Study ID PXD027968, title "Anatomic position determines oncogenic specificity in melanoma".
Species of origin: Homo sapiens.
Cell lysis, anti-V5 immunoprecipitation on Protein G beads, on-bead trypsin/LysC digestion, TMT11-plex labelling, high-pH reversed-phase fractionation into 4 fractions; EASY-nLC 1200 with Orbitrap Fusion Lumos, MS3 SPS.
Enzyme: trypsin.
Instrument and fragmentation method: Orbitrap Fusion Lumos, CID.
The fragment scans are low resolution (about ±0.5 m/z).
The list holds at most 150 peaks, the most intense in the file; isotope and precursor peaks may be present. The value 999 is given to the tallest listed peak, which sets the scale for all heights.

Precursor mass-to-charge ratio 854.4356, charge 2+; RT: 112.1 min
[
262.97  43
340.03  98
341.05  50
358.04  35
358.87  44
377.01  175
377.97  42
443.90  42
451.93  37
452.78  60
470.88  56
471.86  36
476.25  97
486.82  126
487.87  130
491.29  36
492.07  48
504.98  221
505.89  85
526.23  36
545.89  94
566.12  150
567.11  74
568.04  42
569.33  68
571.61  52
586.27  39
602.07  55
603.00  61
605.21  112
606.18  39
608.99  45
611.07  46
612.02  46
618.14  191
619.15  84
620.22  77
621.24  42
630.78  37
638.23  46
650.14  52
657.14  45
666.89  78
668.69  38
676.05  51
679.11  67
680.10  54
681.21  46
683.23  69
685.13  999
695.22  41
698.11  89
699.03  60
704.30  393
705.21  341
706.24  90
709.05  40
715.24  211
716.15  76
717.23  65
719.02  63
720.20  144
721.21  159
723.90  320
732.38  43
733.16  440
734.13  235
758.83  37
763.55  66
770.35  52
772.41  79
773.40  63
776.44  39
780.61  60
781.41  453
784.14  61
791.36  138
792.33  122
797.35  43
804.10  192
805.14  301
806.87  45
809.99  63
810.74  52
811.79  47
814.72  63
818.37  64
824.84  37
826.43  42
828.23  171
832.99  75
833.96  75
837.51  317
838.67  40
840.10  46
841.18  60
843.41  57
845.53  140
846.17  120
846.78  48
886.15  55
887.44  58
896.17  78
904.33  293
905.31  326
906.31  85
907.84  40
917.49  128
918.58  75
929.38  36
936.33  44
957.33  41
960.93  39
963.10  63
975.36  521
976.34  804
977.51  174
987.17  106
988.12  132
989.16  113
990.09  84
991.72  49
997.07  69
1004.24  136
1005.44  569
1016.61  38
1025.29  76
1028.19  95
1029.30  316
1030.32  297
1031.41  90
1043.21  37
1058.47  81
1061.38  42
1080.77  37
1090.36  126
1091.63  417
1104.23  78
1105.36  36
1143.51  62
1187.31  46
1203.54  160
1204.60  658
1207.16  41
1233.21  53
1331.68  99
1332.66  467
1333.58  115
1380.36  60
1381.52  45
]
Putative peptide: [TMT6plex]-VFEVSLADLQNDE (prob. 0.99)
PTMs: a TMT 6/10/11-plex tag on the N-terminus; Molecular formula: C72[13C]4H119N16[15N]O27; Calculated monoisotopic mass: 1706.8566 Da; Mass error: +0.0 ppm; Species: Homo sapiens; Measured neutral mass: 1706.857 Da; Specificity: one end was not made by the enzyme; Order not shown by the fragments: V1-F2, D12-E13
Interpreted peaks: 262.97 y2 +DE | 377.01 y3 +N | 504.98 y4 +Q | 618.14 y5 +L | 733.16 y6 +D | 804.10 y7 +A | 1004.24 y9 +SL | 476.25 b2 +[TMT6plex]-VF | 605.21 b3 +E | 704.30 b4 +V | 791.36 b5 +S | 904.33 b6 +L | 975.36 b7 +A | 1090.36 b8 +D | 1203.54 b9 +L | 1331.68 b10 +Q | 957.33 b7-H2O | 845.53 p-H2O^2 | 377.97 y3 iso1 | 505.89 y4 iso1 | 606.18 b3 iso1 | 619.15 y5 iso1 | 734.13 y6 iso1